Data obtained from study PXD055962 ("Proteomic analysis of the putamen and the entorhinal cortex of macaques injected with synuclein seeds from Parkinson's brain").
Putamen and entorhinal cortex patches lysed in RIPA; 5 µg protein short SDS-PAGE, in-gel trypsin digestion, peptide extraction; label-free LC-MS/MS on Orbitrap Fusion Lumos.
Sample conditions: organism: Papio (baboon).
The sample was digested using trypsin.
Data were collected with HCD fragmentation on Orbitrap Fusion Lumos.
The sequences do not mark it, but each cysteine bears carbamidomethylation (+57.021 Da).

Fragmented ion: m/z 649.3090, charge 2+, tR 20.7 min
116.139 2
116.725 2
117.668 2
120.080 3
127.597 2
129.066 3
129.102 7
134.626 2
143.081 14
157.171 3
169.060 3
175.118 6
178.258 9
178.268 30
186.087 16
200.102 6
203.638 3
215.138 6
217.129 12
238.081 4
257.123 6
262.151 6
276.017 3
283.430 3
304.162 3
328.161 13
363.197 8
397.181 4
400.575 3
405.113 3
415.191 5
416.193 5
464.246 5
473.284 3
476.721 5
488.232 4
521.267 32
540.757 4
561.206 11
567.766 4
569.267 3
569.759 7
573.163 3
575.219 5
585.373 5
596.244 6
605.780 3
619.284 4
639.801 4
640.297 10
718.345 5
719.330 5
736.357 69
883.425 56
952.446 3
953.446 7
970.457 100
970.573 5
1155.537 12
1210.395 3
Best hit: AAGQSFSQGTTSR (high)
Modifications: none
Calculated mass: 1296.6058 Da
Explained intensity: 69%
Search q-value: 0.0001
From protein: Catenin delta 2 (CTNND2, A0A096NEE3)
Residues whose order the peaks leave open: S7-Q8
Fragment matches:
970.46 y9
736.36 y7
883.43 y8
521.27 y5
186.09 int. GQ
143.08 b2
328.16 b4
1155.54 y11
640.30 p-H2O++
363.20 y3
569.76 y11-NH3++
175.12 y1
257.12 int. AGQ
200.10 b3
262.15 y2
415.19 b5
464.25 y4
718.35 y7-H2O
719.33 y7-NH3
397.18 b5-H2O
540.76 y10-H2O++
952.45 y9-H2O
120.08 immonium F
569.27 y11-H2O++
129.07 int. AG